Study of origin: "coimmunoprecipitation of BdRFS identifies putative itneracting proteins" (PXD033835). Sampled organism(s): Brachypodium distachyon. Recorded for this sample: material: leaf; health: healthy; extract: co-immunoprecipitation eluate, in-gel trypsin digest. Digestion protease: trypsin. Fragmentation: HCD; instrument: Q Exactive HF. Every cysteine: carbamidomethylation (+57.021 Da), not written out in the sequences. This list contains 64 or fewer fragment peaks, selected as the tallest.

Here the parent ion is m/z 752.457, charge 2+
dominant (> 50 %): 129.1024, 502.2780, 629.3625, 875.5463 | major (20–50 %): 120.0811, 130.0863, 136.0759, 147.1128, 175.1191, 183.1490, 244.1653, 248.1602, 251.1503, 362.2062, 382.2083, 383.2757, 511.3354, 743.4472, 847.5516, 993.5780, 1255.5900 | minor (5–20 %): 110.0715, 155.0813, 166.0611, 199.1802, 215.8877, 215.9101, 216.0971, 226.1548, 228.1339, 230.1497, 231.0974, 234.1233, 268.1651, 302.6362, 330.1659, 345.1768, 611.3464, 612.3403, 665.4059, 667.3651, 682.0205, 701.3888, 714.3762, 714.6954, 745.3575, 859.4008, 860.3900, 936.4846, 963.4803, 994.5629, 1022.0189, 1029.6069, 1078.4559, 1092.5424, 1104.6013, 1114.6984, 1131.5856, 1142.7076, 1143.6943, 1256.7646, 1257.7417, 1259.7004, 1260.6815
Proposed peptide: ILRQPGPLPGLNTK
ID confidence: 0.99
Runners-up: none in contention
PTMs: none; Bond coverage: 8 of 13; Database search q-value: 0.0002; Protein match: lactoylglutathione lyase (LOC100838011, I1I0X2); Organism: Brachypodium distachyon; Measured neutral mass: 1502.899 Da
Interpreted peaks:
129.1024: y1-H2O
130.0863: y1-NH3
147.1128: y1
155.0813: PG internal
199.1802: a2
216.0971: NT internal
228.1339: LN internal
230.1497: y2-H2O
248.1602: y2
268.1651: GPL internal
345.1768: y3-NH3
362.2062: y3
382.2083: PGLN internal
383.2757: b3
511.3354: b4
611.3464: y6-H2O
612.3403: y6-NH3
629.3625: y6
665.4059: b6
743.4472: precursor-H2O++
847.5516: a8
875.5463: b8
993.5780: y10
1029.6069: b10
1104.6013: y11-NH3
1142.7076: b11
1256.7646: b12